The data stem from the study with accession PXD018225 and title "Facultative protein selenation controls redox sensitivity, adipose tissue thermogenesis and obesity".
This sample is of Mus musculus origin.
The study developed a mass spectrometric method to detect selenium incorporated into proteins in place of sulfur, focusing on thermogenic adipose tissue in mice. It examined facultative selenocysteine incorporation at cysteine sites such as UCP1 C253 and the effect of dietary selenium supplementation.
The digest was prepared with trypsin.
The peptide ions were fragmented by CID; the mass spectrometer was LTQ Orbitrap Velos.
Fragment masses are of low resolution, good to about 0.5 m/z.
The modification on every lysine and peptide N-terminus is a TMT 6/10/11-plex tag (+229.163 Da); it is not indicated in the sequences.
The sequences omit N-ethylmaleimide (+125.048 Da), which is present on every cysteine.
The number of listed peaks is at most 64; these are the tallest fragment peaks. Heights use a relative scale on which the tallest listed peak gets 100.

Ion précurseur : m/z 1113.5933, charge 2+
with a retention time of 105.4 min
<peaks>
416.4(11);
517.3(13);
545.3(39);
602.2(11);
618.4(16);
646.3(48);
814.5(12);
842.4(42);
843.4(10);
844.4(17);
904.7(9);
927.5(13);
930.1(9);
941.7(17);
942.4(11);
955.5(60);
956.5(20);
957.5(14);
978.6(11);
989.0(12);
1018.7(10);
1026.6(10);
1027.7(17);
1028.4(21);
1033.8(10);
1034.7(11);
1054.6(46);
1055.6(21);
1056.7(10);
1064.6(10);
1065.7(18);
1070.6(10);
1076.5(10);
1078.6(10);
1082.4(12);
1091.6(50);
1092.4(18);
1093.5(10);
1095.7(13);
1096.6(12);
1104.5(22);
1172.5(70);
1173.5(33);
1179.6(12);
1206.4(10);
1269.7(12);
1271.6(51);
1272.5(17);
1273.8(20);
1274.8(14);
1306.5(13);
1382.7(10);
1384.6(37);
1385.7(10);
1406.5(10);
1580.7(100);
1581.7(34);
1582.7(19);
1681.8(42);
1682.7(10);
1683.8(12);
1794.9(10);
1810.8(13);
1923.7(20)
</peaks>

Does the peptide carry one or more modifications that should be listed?
No, there is none to report.

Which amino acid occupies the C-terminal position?
R = arginine.

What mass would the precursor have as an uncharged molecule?
2225.172 Da [(m/z − 1.00728) × 2].

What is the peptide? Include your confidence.
GEETPVIVGSALCALEQR (near certain)

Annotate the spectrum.
545.3 y_4; 844.4 y_6; 1028.4 y_8; 1172.5 y_10; 1271.6 y_11; 1384.6 y_12; 1580.7 y_14; 1810.8 y_16; 646.3 b_4; 842.4 b_6; 955.5 b_7; 1054.6 b_8; 1269.7 b_11; 1382.7 b_12; 1794.9 b_15; 517.3 a_3; 814.5 a_6; 927.5 a_7; 1681.8 y_15 or b_14; 1104.5 prec-H2O^2; 843.4 b_6 iso1; 956.5 b_7 iso1; 1055.6 b_8 iso1; 1173.5 y_10 iso1; 1272.5 y_11 iso1; 1385.7 y_12 iso1; 1581.7 y_14 iso1

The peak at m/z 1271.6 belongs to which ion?
Ion y_11 is the peak at m/z 1271.6: the last 11 residues (VGSALCALEQR), charge 1+.